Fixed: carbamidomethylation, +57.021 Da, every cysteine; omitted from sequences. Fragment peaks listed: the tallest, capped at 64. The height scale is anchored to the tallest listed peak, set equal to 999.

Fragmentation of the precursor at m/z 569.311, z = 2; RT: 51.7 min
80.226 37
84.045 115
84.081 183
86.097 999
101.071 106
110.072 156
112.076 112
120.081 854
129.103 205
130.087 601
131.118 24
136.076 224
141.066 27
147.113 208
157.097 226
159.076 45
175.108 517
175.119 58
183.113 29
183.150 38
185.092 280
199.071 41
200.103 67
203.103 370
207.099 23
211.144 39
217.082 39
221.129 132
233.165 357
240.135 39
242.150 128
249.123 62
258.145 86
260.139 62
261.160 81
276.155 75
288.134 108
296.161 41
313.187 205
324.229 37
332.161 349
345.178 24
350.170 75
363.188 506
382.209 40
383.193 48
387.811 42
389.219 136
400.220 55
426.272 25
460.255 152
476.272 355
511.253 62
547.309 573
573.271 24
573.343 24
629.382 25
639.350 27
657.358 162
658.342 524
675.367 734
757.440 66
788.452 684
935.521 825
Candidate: TTFIQALSEK (high)
PTMs: none
Elemental formula: C51H84N12O17
Calculated monoisotopic mass: 1136.6077 Da
Share of listed intensity explained: 87%
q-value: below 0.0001
From protein: CobW/P47K family protein (FUT82_05620, A0A0B7GWV0)
Location: 15-24
Precursor neutral mass: 1136.607 Da
Order taken from the database: none
Ion assignments: 147.113 y1 +K, 276.155 y2 +E, 363.188 y3 +S, 476.272 y4 +L, 547.309 y5 +A, 675.367 y6 +Q, 788.452 y7 +I, 935.521 y8 +F, 203.103 b2 +TT, 350.170 b3 +F, 129.103 y1-H2O, 130.087 y1-NH3, 258.145 y2-H2O, 345.178 y3-H2O, 657.358 y6-H2O, 658.342 y6-NH3, 185.092 b2-H2O, 332.161 b3-H2O, 175.108 a2, 199.071 int. SE-H2O, 200.103 int. QA, 217.082 int. SE, 221.129 int. TF-CO, 233.165 int. FI-CO, 242.150 int. IQ, 249.123 int. TF, 261.160 int. FI, 313.187 int. IQA, 389.219 int. FIQ, 400.220 int. QALS, 426.272 int. IQAL, 460.255 int. FIQA, 84.045 imm. E-H2O, 84.081 imm. K-NH3, 86.097 imm. L/I, 101.071 imm. Q, 120.081 imm. F

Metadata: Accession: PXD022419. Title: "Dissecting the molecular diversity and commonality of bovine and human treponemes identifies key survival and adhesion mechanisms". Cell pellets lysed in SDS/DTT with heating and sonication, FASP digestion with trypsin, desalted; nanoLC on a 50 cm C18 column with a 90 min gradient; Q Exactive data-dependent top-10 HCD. Peptides were generated by digestion with trypsin. MS instrument: Q Exactive.